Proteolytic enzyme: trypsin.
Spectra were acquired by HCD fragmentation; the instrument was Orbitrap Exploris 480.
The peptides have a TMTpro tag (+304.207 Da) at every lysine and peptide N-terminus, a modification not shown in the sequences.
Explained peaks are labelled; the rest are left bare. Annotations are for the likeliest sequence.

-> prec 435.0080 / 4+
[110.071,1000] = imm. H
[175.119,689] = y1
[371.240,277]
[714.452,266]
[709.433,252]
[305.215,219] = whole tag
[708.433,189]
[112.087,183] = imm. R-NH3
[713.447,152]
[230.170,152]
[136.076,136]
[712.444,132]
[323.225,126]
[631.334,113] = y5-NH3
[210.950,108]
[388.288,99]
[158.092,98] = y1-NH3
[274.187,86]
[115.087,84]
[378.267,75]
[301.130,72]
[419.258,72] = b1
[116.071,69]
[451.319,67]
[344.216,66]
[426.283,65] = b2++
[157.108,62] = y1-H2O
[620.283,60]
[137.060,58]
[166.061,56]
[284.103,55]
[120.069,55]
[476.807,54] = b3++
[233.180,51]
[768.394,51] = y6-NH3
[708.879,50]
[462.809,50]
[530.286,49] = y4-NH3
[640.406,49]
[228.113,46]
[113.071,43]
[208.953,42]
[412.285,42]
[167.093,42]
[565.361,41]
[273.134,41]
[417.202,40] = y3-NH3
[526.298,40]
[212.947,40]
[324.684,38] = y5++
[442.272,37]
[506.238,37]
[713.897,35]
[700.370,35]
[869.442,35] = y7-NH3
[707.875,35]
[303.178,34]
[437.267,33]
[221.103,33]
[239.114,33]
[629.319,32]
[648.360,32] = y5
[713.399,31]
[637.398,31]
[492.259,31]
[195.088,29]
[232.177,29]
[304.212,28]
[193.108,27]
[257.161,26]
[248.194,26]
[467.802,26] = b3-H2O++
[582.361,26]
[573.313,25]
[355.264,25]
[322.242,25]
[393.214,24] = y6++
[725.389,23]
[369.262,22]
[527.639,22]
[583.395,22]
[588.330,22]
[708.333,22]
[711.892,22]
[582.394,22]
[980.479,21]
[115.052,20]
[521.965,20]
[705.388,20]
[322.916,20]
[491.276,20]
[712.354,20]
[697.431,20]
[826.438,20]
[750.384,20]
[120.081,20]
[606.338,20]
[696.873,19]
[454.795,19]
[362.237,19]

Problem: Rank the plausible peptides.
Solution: NKTHTLCRR
Confidence: 0.98

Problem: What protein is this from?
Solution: Large ribosomal subunit protein eL37 (RPL37, P61927), residues 13 to 21.